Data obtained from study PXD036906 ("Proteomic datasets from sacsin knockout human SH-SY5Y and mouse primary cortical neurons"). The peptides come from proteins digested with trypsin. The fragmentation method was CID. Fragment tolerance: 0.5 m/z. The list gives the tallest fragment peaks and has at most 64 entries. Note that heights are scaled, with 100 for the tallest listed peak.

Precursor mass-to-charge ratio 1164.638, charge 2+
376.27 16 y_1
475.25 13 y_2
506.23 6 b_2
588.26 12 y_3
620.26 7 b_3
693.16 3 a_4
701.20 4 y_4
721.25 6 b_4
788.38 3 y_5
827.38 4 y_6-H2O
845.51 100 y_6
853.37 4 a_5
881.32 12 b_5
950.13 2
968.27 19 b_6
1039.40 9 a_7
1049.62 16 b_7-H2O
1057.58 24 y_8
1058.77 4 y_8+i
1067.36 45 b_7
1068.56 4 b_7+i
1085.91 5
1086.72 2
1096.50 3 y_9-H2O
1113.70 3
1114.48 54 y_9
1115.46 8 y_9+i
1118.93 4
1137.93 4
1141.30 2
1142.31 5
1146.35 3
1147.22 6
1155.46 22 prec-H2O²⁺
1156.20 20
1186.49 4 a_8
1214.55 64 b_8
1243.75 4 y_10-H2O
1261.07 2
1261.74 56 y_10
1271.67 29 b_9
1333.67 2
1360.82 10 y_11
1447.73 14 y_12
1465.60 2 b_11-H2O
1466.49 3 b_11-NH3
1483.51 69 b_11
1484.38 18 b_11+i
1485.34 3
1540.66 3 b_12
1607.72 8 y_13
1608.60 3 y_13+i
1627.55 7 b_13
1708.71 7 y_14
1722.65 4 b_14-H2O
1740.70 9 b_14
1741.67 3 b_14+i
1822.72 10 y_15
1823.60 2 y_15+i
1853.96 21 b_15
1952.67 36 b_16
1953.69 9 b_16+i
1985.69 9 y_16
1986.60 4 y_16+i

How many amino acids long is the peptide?
It has 17 residues.

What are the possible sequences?
(tmt)-LYNTC(cam)SVFGPDGSLLVK(tmt) (99%)

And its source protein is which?
Omega-amidase NIT2 (Nit2, Q9JHW2), residues 93 to 109.

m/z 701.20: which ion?
Identity of m/z 701.20: y_4 - the last 4 residues (LLVK), charge 1+.

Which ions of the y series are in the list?
y1, y2, y3, y4, y5, y6, y8, y9, y10, y11, y12, y13, y14, y15 and y16.

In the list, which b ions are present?
b2, b3, b4, b5, b6, b7, b8, b9, b11, b12, b13, b14, b15 and b16.